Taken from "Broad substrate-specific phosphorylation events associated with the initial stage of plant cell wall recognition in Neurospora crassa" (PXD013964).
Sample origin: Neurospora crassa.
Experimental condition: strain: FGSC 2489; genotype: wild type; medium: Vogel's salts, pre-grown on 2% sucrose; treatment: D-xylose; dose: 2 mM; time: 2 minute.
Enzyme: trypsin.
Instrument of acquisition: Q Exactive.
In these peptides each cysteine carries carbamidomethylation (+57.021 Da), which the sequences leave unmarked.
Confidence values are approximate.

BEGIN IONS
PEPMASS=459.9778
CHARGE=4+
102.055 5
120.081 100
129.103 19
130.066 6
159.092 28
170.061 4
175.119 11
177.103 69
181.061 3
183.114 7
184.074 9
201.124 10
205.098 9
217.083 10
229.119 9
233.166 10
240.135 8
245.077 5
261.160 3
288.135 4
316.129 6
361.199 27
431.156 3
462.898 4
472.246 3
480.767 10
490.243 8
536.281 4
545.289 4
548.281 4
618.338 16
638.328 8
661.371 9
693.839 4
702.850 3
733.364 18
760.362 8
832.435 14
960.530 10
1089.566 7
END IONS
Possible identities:
#1 GFLDEWEKVDKEWR | very high, 99%
Molecular formula: C85H121N21O25 | Error: -1.2 ppm | Backbone bonds with an ion: 12 of 13 | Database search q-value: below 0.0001 | Protein: Vacuolar aspartyl aminopeptidase Lap4 (NCU04192, Q1K7D9) | Location: 521-534 | Species: Neurospora crassa | Measured neutral mass: 1835.882 Da | Stretches of unproven order: G1-F2
Peak annotations:
102.055 imm. E
120.081 imm. F
159.092 imm. W
175.119 y(1)
177.103 a(2)
201.124 int LD-CO
205.098 b(2)
217.083 int DE-CO
229.119 int LD
233.166 int FL-CO
245.077 int DE
261.160 int FL
288.135 int EW-CO
316.129 int EW
361.199 y(2)
431.156 int DEW
480.767 y(7)++
490.243 y(3)
536.281 y(8)-H2O++
545.289 y(8)++
618.338 y(4)
638.328 y(9)++
693.839 y(10)-H2O++
702.850 y(10)++
733.364 y(5)
760.362 y(11)++
832.435 y(6)
960.530 y(7)
1089.566 y(8)